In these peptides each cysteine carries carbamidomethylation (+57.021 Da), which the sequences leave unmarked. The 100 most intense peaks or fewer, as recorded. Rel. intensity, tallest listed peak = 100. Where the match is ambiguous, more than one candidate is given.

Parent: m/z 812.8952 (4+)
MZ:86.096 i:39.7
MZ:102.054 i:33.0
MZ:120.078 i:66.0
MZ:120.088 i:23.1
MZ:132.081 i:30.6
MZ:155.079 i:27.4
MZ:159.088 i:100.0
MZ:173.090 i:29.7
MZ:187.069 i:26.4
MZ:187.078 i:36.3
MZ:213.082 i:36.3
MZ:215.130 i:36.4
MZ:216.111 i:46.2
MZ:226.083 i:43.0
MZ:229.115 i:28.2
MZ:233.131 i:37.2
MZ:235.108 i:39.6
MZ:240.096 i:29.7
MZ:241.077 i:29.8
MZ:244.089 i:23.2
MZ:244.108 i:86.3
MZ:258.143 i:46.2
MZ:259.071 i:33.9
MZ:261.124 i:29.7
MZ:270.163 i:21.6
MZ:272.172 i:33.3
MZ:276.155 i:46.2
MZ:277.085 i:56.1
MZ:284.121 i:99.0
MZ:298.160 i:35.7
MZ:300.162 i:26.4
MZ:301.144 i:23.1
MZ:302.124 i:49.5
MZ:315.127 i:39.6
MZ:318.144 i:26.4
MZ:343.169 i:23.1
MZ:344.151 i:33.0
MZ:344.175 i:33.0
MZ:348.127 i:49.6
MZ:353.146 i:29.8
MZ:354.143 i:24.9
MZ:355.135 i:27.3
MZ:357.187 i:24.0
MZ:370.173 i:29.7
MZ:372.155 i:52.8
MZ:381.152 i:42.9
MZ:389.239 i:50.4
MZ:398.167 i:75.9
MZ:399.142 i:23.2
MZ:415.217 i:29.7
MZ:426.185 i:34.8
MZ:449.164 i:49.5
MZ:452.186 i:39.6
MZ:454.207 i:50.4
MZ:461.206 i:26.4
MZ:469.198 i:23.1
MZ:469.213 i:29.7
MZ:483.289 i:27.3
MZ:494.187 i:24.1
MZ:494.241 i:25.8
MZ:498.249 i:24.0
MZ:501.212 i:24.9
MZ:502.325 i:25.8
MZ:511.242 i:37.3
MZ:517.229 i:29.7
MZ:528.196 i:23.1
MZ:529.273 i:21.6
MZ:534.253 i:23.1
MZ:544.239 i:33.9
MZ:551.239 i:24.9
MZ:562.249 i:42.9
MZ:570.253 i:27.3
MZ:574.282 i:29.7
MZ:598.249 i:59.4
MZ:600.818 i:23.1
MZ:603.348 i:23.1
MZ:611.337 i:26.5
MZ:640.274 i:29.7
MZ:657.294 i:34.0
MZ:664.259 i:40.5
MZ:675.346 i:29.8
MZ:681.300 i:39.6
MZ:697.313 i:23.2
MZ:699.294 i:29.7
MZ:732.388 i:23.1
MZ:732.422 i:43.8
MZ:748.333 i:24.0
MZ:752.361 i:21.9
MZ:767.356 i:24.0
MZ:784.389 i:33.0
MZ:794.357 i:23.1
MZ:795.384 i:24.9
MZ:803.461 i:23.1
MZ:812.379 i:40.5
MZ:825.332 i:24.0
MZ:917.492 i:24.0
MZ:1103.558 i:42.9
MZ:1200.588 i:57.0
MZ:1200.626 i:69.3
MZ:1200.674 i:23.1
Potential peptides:
* TAEM(+15.99)LLGEQENVGWIDFVPGENAETLIEK (confidence 0.90)
Modifications: oxidation on M4; Formula: C143H222N34O50S; Monoisotopic mass: 3247.5595 Da; Precursor error: -2.4 ppm; Matched intensity: 31%; Bond coverage: 12 of 28; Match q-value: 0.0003; Precursor neutral mass: 3247.552 Da; Order not fixed by the main ion series: T1-A2, E3-M4, G7-V18, G20-E21, E24-T25, E28-K29
Annotation:
Imm-L/I: 86.096
Imm-E: 102.054
Imm-F: 120.078
b2-18: 155.079
b2: 173.090
y2-18: 258.143
y2: 276.155
b3-18: 284.121
int(GEQ): 315.127
y3: 389.239
int(PGEN): 398.167
int(AETL): 415.217
b4: 449.164
int(AEM(+15.99)L): 461.206
y4: 502.325
b5-18: 544.239
b5: 562.249
int(PGENAE): 598.249
y11^2: 600.818
b6-64: 611.337
b6: 675.346
y6: 732.422
y7: 803.461
y8: 917.492
y10: 1103.558
y11: 1200.626

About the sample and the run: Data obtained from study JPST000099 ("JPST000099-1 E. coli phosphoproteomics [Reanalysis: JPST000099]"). The sample analysed here came from Escherichia coli. Recorded for this sample: extract: phosphopeptide enrichment. The digest was prepared with trypsin. Instrument of acquisition: TripleTOF 5600.